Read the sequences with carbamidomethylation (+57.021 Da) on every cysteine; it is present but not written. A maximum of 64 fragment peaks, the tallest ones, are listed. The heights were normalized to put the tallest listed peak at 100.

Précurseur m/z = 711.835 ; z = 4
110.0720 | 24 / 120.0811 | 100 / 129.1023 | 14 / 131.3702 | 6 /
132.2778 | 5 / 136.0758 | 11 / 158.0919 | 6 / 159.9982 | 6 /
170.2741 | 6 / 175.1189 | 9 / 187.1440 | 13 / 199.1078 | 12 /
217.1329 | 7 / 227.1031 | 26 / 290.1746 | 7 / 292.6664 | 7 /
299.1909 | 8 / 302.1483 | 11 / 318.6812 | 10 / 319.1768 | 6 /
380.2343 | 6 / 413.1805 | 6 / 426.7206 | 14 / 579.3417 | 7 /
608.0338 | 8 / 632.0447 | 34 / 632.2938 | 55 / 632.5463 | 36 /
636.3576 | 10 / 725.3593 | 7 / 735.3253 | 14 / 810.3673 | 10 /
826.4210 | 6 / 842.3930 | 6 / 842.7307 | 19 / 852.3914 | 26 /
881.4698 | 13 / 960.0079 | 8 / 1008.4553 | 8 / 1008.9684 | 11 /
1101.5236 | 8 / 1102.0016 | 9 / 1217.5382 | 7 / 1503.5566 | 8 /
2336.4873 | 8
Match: ATFPPEWAQLPHHDSYDSEGPHGLR
Posterior probability: 90%
Chemical formula: C128H178N36O39
Monoisotopic mass: 2843.3052 Da
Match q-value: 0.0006
Source protein: Gamma-glutamylaminecyclotransferase (GGACT, Q9BVM4)
Neutral mass: 2843.311 Da
Residues the ladder does not order: A1-F3, P4-E6, A8-L10, P11-H12, H13-D14, S15-D17, S18-E19, P21-L24
Annotation: 120.0811 is imm. F, 632.2938 is y22++++ M+1, 632.5463 is y22++++ M+2, 632.0447 is y22++++, 227.1031 is internal PE, 852.3914 is y15++, 110.0720 is imm. H, 426.7206 is y8++, 735.3253 is y13++, 199.1078 is internal PE-CO, 302.1483 is b3-H2O, 136.0758 is imm. Y, 318.6812 is y6++, 636.3576 is y6, 175.1189 is y1, 1008.4553 is y18++, 1101.5236 is y19++, 1217.5382 is y11, 725.3593 is internal PEWAQL, 579.3417 is y5, 290.1746 is y5++, 842.3930 is y22+++, 158.0919 is y1-NH3, 413.1805 is internal PEW

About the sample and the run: This one is from Homo sapiens. The sample: run type: fraction series; material: kidney cortex biopsy, pooled; fraction: gel slice 22. Cleaved with trypsin. Tandem mass spectra were obtained on Q Exactive HF.